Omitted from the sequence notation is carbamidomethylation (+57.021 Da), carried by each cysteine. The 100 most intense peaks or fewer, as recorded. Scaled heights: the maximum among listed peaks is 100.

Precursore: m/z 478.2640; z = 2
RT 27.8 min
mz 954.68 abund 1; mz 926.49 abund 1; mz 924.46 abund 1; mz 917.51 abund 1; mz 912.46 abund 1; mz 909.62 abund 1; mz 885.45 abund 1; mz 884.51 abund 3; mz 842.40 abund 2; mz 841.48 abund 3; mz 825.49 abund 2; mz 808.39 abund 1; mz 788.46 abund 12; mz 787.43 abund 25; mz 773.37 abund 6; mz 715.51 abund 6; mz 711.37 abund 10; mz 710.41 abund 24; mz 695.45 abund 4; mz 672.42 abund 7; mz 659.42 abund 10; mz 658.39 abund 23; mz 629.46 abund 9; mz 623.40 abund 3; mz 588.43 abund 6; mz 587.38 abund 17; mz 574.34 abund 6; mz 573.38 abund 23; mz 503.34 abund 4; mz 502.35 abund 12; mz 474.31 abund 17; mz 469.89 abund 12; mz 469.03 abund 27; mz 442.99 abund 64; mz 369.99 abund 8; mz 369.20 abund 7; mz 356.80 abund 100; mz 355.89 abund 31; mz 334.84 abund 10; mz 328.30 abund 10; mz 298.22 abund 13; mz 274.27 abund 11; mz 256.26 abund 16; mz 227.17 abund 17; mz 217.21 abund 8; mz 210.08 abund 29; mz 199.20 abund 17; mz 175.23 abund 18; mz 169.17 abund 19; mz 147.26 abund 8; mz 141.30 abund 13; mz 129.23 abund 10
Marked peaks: 175.23 = y1 +R, 274.27 = y2 +V, 474.31 = y4 +AE, 587.38 = y5 +L, 658.39 = y6 +A, 787.43 = y7 +E, 884.51 = y8 +P, 442.99 = y8++, 169.17 = b2 +AP, 298.22 = b3 +E, 369.20 = b4 +A, 256.26 = y2-H2O, 141.30 = a2, 588.43 = y5 isotope, 659.42 = y6 isotope, 788.46 = y7 isotope, 885.45 = y8 isotope
Likeliest peptide: APEALAEVR [confident]
Mods: none
Elemental formula: C41H70N12O14
Mass error: +0.0 ppm
Share of listed intensity explained: 40%
Cleavages seen: 7 of 8
Observed mass: 954.513 Da
Residues the ladder does not order: A6-E7

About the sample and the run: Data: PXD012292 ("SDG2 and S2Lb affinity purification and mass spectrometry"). Sample organism: Arabidopsis thaliana. Peptides were generated by digestion with trypsin. Tandem mass spectra were obtained on Orbitrap Fusion. Fragment masses are of low resolution, good to about 0.5 m/z.